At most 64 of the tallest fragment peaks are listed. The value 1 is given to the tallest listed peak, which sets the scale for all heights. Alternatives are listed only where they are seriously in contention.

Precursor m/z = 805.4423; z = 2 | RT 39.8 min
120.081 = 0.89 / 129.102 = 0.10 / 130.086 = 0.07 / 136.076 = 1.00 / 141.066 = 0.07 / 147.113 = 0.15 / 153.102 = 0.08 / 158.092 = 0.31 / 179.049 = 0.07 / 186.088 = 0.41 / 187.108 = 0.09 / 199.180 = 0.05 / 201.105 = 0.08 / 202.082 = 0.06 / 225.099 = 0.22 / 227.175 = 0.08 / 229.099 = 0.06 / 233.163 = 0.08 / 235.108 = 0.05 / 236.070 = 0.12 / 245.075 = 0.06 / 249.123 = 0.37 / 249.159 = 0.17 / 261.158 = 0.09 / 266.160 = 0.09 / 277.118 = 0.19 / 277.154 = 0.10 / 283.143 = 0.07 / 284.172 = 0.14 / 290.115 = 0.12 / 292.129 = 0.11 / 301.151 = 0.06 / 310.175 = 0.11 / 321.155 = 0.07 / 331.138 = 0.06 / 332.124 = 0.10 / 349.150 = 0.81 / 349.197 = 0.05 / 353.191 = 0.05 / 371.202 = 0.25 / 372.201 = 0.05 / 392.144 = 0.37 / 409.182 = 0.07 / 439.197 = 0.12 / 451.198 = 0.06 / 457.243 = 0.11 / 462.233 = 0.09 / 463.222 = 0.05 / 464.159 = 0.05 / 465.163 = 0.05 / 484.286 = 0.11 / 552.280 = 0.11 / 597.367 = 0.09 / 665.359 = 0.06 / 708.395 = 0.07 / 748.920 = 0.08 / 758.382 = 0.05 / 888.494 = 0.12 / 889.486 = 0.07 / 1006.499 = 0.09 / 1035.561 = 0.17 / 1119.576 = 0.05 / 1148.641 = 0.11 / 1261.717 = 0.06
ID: NAYLLFYQLISHK
Assignment confidence: confident
Close rivals: -
PTMs: none
Formula: C78H116N18O19
Calculated monoisotopic mass: 1608.8664 Da
Precursor error: +2.3 ppm
Intensity explained: 69%
Cleavages seen: 10 of 12
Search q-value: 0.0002
Taxon: Plasmodium falciparum
Neutral mass: 1608.870 Da
Residues the ladder does not order: N1-A2, Y7-Q8
Marked peaks: 147.113 y1 | 284.172 y2 | 371.202 y3 | 484.286 y4 | 597.367 y5 | 888.494 y7 | 1035.561 y8 | 1148.641 y9 | 1261.717 y10 | 186.088 b2 | 349.150 b3 | 462.233 b4 | 129.102 y1-H2O | 130.086 y1-NH3 | 266.160 y2-H2O | 353.191 y3-H2O | 708.395 y6-NH3 | 331.138 b3-H2O | 332.124 b3-NH3 | 158.092 a2 | 321.155 a3 | 199.180 int(LL-CO) | 225.099 int(SH) | 227.175 int(LL) | 233.163 int(LF-CO) | 235.108 int(AY) | 249.159 int(YL-CO) | 261.158 int(LF) | 277.154 int(YL) | 292.129 int(YQ) | 439.197 int(FYQ) | 552.280 int(LFYQ) | 120.081 immonium F | 136.076 immonium Y

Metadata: The sample was taken from Plasmodium falciparum 3D7. Recorded for this sample: genotype: episomal PfRbx1-myc expression; treatment: Myc-Trap immunoprecipitation; extract: anti-Myc immunoprecipitate eluate. Proteolysis: trypsin. Instrument: Q Exactive HF; fragmentation: HCD.